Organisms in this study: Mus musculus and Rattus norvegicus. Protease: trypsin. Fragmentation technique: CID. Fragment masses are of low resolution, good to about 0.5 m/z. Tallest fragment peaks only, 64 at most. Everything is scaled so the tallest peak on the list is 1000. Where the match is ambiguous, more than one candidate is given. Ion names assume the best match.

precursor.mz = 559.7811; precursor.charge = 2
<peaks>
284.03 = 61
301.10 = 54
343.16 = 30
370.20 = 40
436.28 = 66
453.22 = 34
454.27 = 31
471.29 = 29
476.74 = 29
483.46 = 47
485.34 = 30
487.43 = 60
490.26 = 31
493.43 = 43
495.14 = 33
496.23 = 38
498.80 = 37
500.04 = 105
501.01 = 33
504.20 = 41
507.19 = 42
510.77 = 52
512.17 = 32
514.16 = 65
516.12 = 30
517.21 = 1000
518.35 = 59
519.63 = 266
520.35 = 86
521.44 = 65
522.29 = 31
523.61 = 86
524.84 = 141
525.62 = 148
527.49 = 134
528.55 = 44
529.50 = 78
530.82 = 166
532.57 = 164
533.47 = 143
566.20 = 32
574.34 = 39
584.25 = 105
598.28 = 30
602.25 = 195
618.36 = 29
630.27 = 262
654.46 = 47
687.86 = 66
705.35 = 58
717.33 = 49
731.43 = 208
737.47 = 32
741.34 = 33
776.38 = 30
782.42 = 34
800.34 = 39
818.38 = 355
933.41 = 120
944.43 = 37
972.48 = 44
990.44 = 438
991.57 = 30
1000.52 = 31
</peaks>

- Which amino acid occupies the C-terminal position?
  Arginine (R)

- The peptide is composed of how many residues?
  10 residues long.

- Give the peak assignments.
  517.21 = y4; 630.27 = y5 +L; 731.43 = y6 +T; 818.38 = y7 +S; 933.41 = y8 +D; 990.44 = y9 +G; 301.10 = b3 +KGD; 602.25 = b6 +STL; 944.43 = b9 +PMN; 800.34 = y7-H2O; 972.48 = y9-H2O; 284.03 = b3-NH3; 370.20 = b4-H2O; 584.25 = b6-H2O; 518.35 = y4 isotope; 991.57 = y9 isotope

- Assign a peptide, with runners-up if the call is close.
  KGDSTLPMNR (0.99)